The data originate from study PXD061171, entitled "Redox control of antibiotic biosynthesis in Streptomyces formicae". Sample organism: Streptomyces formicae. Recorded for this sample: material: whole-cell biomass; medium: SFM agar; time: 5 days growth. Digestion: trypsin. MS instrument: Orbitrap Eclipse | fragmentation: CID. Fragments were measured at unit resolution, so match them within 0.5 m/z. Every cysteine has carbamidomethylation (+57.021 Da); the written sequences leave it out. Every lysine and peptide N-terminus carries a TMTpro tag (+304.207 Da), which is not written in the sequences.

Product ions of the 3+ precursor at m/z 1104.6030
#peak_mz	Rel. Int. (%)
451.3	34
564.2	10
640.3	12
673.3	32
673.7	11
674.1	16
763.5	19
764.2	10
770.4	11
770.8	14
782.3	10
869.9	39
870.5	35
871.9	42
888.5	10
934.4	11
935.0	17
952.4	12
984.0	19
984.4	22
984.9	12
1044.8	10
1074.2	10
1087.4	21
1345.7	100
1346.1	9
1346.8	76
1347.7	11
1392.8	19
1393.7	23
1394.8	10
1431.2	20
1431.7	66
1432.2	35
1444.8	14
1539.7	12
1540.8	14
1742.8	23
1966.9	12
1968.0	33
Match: AVSLNVEDFIFQAEVPQEEVAQIK, probability 90%
Modified residues: only the fixed ones | Formula: C138[13C]14H241N31[15N]4O46 | Monoisotopic mass: 3310.7946 Da | Bonds covered: 9 of 23 | Species: Streptomyces formicae | Residues the ladder does not order: A1-V6, E7-F9, Q12-A13, P16-V20, A21-I23
Explained peaks: 451.3 -> y1 | 763.5 -> y4 | 1345.7 -> y9 | 673.3 -> y9(2+) | 1444.8 -> y10 | 888.5 -> b6 | 640.3 -> b9(2+) | 1392.8 -> b10 | 1539.7 -> b11 | 770.4 -> b11(2+) | 869.9 -> b13(2+) | 935.0 -> b14(2+) | 1966.9 -> b15 | 984.4 -> b15(2+) | 1431.7 -> b23(2+) | 1540.8 -> b11 13C